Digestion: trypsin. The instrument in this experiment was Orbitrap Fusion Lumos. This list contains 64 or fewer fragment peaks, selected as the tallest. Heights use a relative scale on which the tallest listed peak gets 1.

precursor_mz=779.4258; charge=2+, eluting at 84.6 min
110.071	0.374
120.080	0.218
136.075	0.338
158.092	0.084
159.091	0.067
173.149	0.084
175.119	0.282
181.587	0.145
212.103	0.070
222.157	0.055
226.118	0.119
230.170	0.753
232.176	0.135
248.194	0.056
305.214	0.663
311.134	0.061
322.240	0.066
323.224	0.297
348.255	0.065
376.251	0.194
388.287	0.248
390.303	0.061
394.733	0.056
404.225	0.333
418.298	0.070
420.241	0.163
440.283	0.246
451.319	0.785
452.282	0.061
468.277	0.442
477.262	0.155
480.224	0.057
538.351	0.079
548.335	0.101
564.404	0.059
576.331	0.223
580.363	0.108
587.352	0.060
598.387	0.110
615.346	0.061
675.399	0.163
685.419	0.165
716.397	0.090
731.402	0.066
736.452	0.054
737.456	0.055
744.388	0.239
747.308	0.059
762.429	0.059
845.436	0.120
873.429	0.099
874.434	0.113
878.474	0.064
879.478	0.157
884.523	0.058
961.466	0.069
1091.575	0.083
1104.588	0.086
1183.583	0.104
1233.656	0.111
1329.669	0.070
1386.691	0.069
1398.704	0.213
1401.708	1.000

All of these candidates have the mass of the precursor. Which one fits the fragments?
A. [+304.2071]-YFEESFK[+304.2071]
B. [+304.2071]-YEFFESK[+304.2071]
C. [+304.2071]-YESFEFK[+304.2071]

Option: A; peptide: [+304.2071]-YFEESFK[+304.2071].

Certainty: confident
Interpreted peaks: 120.080 is immonium F, 136.075 is immonium Y, 305.214 is cleaved tag, 440.283 is a1, 451.319 is y1, 468.277 is b1, 587.352 is a2, 598.387 is y2, 615.346 is b2, 685.419 is y3, 716.397 is a3, 744.388 is b3, 845.436 is a4, 873.429 is b4